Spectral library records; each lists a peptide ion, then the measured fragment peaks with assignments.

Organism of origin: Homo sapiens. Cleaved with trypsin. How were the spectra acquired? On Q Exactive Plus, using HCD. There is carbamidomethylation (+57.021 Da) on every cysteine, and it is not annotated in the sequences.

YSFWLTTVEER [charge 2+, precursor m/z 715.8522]
m/z = 102.06 int = 10 label = immonium E
m/z = 110.07 int = 52
m/z = 120.08 int = 100 label = immonium F
m/z = 129.10 int = 42
m/z = 130.07 int = 5
m/z = 130.09 int = 23
m/z = 136.08 int = 71 label = immonium Y
m/z = 147.11 int = 26
m/z = 157.13 int = 5
m/z = 159.08 int = 12
m/z = 159.09 int = 34 label = immonium W
m/z = 175.12 int = 24 label = y1+
m/z = 185.13 int = 6
m/z = 201.12 int = 10 label = TV internal
m/z = 212.10 int = 10
m/z = 223.11 int = 12 label = a2+
m/z = 237.12 int = 33
m/z = 246.18 int = 13
m/z = 251.10 int = 5 label = b2+
m/z = 258.16 int = 21
m/z = 265.12 int = 14
m/z = 272.16 int = 21
m/z = 286.15 int = 13 label = y2-H2O+
m/z = 304.16 int = 14 label = y2+
m/z = 306.16 int = 11 label = FW-CO internal
m/z = 325.19 int = 6
m/z = 334.15 int = 15 label = FW internal
m/z = 343.20 int = 11
m/z = 380.16 int = 18 label = b3-H2O+
m/z = 387.20 int = 10
m/z = 633.32 int = 22 label = y5+
m/z = 734.37 int = 59 label = y6+
m/z = 745.43 int = 26
m/z = 847.45 int = 58 label = y7+
m/z = 858.51 int = 6
m/z = 898.46 int = 22
m/z = 1016.58 int = 12
m/z = 1033.53 int = 37 label = y8+
m/z = 1087.61 int = 10
m/z = 1180.59 int = 13 label = y9+
Probability correct: 0.99

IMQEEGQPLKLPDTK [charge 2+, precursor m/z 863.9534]
m/z = 101.07 int = 32 label = immonium Q
m/z = 110.07 int = 39
m/z = 120.08 int = 27
m/z = 129.10 int = 58 label = y1-H2O+
m/z = 147.11 int = 23 label = y1+
m/z = 169.13 int = 24
m/z = 175.12 int = 37
m/z = 217.14 int = 30 label = a2+
m/z = 223.16 int = 29
m/z = 226.12 int = 23
m/z = 244.13 int = 23
m/z = 248.16 int = 77 label = y2+
m/z = 251.15 int = 48
m/z = 288.20 int = 19
m/z = 339.24 int = 21 label = PLK internal
m/z = 342.13 int = 18
m/z = 460.24 int = 100 label = y4+
m/z = 573.32 int = 30 label = y5+
m/z = 676.31 int = 48
m/z = 733.36 int = 25
m/z = 740.35 int = 26
m/z = 740.88 int = 31
m/z = 741.89 int = 11 label = y13++
m/z = 854.41 int = 18
m/z = 911.56 int = 66 label = y8+
m/z = 934.49 int = 11
m/z = 993.45 int = 20
m/z = 1096.64 int = 17 label = y10+
m/z = 1105.51 int = 17
m/z = 1106.53 int = 22
m/z = 1107.53 int = 28
m/z = 1180.61 int = 18
m/z = 1235.57 int = 24
m/z = 1236.58 int = 35
m/z = 1263.56 int = 20
m/z = 1267.66 int = 23 label = b11+
m/z = 1351.59 int = 22
m/z = 1362.62 int = 12
m/z = 1475.71 int = 29
m/z = 1479.73 int = 19 label = b13+
Probability correct: 0.99